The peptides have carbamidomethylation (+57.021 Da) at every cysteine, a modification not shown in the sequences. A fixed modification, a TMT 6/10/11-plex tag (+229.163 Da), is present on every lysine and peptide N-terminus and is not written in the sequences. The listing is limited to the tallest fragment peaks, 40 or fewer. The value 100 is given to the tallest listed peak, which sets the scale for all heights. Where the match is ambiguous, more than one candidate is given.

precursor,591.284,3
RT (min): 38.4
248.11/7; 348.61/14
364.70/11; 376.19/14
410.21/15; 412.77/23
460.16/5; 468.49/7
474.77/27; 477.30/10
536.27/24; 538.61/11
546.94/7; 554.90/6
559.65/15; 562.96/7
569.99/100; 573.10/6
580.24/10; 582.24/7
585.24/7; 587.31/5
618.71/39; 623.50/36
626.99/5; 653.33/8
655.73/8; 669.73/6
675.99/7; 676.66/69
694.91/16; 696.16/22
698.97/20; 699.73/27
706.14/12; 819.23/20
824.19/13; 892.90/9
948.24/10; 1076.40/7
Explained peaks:
376.19  y1
536.27  y2
696.16  y3
348.61  y3++
824.19  y4
412.77  y4++
477.30  y5++
706.14  b5
819.23  b6
410.21  b6++
948.24  b7
474.77  b7++
1076.40  b8
538.61  b8++
618.71  b9++
698.97  b10++
585.24  p-H2O+++
Leading candidate: GMAGCIEQCCK
Match probability: 99%
Modified residues: only the fixed ones
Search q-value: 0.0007
From protein: Sorting nexin-7 (Snx7, Q9CY18)
Residues: 244-254
Precursor neutral mass: 1770.830 Da
Order not shown by the fragments: G1-C5

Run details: This one is from Mus musculus. The protease used was trypsin. The data were collected using CID fragmentation. Fragment tolerance: 0.5 m/z.